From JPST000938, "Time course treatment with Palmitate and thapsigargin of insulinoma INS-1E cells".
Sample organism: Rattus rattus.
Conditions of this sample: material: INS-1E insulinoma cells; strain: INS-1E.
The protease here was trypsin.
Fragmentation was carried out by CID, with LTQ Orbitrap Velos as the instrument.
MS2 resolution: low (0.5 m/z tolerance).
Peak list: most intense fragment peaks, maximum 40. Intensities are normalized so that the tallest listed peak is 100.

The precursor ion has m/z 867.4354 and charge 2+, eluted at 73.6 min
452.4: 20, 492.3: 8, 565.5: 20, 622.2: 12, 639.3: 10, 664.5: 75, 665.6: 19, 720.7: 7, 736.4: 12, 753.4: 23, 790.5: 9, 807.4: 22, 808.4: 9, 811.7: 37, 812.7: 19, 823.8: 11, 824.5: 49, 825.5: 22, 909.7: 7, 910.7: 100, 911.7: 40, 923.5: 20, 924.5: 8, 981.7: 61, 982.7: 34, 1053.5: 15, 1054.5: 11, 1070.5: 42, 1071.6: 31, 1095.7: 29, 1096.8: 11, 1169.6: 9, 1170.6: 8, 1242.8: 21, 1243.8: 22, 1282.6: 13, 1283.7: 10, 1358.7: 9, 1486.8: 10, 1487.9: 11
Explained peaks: 492.3 (y4) | 639.3 (y5) | 753.4 (y6) | 824.5 (y7) | 923.5 (y8) | 1070.5 (y9) | 1169.6 (y10) | 1282.6 (y11) | 452.4 (b1) | 565.5 (b2) | 664.5 (b3) | 811.7 (b4) | 910.7 (b5) | 981.7 (b6) | 1095.7 (b7) | 1242.8 (b8) | 1486.8 (b10) | 736.4 (y6-NH3) | 807.4 (y7-NH3) | 1053.5 (y9-NH3) | 665.6 (b3 13C) | 808.4 (y7-NH3 13C) | 812.7 (b4 13C) | 825.5 (y7 13C) | 911.7 (b5 13C) | 924.5 (y8 13C) | 982.7 (b6 13C) | 1054.5 (y9-NH3 13C) | 1071.6 (y9 13C) | 1096.8 (b7 13C) | 1170.6 (y10 13C) | 1283.7 (y11 13C) | 1487.9 (b10 13C)
Possible sequences:
1. (+304.21)-FLVFVANFDEND, probability 99%
PTMs: an iTRAQ 8-plex tag on the N-terminus
Theoretical neutral mass: 1732.8615 Da
Intensity explained: 91%
Cleavages seen: 9 of 11
Observed mass: 1732.856 Da
Peptide ends: one end was not made by the enzyme
Order not shown by the fragments: D9-E10, N11-D12